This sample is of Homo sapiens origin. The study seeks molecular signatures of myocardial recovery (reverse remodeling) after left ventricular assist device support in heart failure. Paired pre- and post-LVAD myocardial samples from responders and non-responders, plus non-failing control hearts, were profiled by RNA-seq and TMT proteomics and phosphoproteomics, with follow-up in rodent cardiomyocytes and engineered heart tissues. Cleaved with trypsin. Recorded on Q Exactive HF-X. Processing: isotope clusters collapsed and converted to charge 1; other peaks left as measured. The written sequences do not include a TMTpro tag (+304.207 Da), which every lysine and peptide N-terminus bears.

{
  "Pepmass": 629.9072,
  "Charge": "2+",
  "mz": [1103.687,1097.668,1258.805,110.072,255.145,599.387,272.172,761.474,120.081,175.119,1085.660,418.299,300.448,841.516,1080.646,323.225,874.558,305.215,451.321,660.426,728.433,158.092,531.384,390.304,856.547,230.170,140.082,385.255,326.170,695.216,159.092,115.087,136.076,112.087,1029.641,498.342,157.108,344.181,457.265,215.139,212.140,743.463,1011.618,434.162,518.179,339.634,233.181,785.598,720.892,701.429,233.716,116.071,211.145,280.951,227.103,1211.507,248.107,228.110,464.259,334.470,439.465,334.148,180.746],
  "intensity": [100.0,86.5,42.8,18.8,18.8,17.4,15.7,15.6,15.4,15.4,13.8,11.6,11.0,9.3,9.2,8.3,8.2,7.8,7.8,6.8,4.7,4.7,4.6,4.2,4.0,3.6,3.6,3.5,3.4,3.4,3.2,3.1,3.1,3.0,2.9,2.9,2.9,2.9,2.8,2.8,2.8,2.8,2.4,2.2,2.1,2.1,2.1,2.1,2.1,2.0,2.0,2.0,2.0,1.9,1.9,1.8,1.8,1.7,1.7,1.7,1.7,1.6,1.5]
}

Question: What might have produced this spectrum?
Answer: LLETLLPR
Confidence: 99%

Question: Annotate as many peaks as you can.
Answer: immonium R-NH3 = 112.087, y1-H2O = 157.108, y1-NH3 = 158.092, y1 = 175.119, y2-NH3 = 255.145, y2 = 272.172, whole tag = 305.215, LET-H2O internal = 326.170, LET internal = 344.181, y3 = 385.255, a1 = 390.304, b1 = 418.299, LETL internal = 457.265, y4 = 498.342, b2 = 531.384, y5 = 599.387, b3 = 660.426, y6 = 728.433, b4-H2O = 743.463, b4 = 761.474, y7 = 841.516, b5-H2O = 856.547, b5 = 874.558, p = 1258.805

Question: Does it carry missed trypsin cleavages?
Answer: No site was missed.

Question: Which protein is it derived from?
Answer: Glycogen phosphorylase, muscle form (PYGM, P11217), residues 392 to 399 (not unique: other genes encoding it, 1).

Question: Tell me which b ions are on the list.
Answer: b1, b2, b3, b4 and b5.